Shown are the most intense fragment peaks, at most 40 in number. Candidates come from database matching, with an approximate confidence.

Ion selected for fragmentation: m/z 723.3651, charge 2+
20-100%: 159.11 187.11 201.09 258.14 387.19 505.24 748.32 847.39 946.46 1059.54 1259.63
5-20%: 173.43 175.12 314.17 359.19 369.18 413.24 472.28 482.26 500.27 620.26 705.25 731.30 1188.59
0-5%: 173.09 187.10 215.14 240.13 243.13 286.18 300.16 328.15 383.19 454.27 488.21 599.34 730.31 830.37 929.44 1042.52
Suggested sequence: SVAEIVVQDNSER (99%)
Modifications: none | Calculated mass: 1444.7158 Da | Share of listed intensity explained: 96% | Bond coverage: 9 of 12 | From protein: ACT domain-containing protein (BVRB_3g050790, A0A0J8CS77) | Species: Beta vulgaris | Order taken from the database: S1-V2, N10-E12
Annotated peaks:
| m/z | ion |
|---|---|
| 946.46 | y8 |
| 847.39 | y7 |
| 387.19 | b4 |
| 748.32 | y6 |
| 159.11 | a2 |
| 1059.54 | y9 |
| 187.11 | b2 |
| 201.09 | int. AE |
| 258.14 | b3 |
| 505.24 | y4 |
| 1259.63 | y11 |
| 620.26 | y5 |
| 1188.59 | y10 |
| 314.17 | int. AEI |
| 369.18 | b4-H2O |
| 500.27 | b5 |
| 175.12 | y1 |
| 359.19 | a4 |
| 413.24 | int. VAEI |
| 472.28 | a5 |
| 482.26 | b5-H2O |
| 731.30 | y6-NH3 |
| 929.44 | y8-NH3 |
| 173.09 | int. AE-CO |
| 730.31 | y6-H2O |
| 300.16 | int. VAE |
| 215.14 | int. EI-CO |
| 240.13 | b3-H2O |
| 599.34 | b6 |
| 243.13 | int. EI |
| 1042.52 | y9-NH3 |
| 488.21 | y4-NH3 |

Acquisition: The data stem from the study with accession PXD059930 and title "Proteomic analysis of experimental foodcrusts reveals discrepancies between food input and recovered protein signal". Salmon, beef fat and beetroot were mixed in 20% steps (21 mixtures), cooked repeatedly in ceramic vessels and the charred foodcrust was sampled after the 1st, 5th and 9th cooking and after 52 days of burial. Proteomics tested how well the recovered proteins reflect the food input. This deposit holds a few food reference runs and a foodcrust run. Protein cleavage by trypsin. Spectra were recorded on Orbitrap Fusion using HCD fragmentation.